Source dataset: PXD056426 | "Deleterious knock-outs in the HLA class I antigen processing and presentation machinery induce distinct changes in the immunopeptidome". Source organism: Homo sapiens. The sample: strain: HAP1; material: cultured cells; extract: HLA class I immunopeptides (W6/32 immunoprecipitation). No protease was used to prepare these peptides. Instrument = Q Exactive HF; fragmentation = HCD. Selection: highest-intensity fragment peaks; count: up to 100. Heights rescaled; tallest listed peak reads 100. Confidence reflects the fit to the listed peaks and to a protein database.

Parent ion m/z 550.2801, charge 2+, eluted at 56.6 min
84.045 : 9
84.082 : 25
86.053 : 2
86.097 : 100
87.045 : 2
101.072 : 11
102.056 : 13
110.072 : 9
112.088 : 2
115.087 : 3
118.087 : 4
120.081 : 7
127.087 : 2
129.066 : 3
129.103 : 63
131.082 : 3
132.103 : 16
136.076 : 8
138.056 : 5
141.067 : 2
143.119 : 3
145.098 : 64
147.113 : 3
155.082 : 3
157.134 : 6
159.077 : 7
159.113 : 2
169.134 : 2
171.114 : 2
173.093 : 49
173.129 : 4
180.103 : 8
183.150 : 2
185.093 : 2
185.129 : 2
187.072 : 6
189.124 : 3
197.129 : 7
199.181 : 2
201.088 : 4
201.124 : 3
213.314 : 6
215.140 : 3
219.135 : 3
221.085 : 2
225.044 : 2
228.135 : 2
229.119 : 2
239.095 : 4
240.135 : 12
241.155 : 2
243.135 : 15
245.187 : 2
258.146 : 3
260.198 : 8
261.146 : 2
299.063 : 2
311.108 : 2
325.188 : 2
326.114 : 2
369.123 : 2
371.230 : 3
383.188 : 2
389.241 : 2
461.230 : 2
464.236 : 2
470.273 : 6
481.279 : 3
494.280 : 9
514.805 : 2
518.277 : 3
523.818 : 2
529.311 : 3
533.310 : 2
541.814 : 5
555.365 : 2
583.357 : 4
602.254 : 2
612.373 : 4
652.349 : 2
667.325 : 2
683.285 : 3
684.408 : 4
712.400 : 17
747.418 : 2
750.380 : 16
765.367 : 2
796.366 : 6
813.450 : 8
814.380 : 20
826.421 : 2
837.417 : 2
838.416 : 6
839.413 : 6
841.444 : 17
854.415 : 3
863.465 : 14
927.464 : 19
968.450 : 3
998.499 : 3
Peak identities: 86.10 (imm(L/I)), 145.10 (a2), 173.09 (b2), 814.38 (y6), 927.46 (y7), 132.10 (y1), 750.38 (y6-CH4SO), 243.14 (y2-H2O), 863.47 (y7-CH4SO), 102.06 (imm(E)), 84.05 (imm(E-H2O)), 136.08 (imm(Y)), 796.37 (y6-H2O), 839.41 (b7), 157.13 (AI-CO internal), 173.13 (IS-CO internal), 201.12 (IS internal), 998.50 (y8), 968.45 (b8), 529.31 (b5), 518.28 (precursor-CH4SO++), 155.08 (b2-H2O), 185.13 (AI internal), 261.15 (y2), 311.11 (YM[+15.9949] internal), 464.24 (y7++), 112.09 (imm(R-NH3))
Top hit: TAISRYM[+15.9949]EL (99%)
Modifications: oxidation on M7 | Molecular formula: C47H78N12O16S | Monoisotopic mass: 1098.5379 Da | Matched intensity: 51% | Bonds covered: 6 of 8 | Protein: Transmembrane protein 44 (TMEM44, Q2T9K0) | Protein's organism: Homo sapiens | Observed mass: 1098.546 Da | Residues the ladder does not order: S4-R5, Y6-M7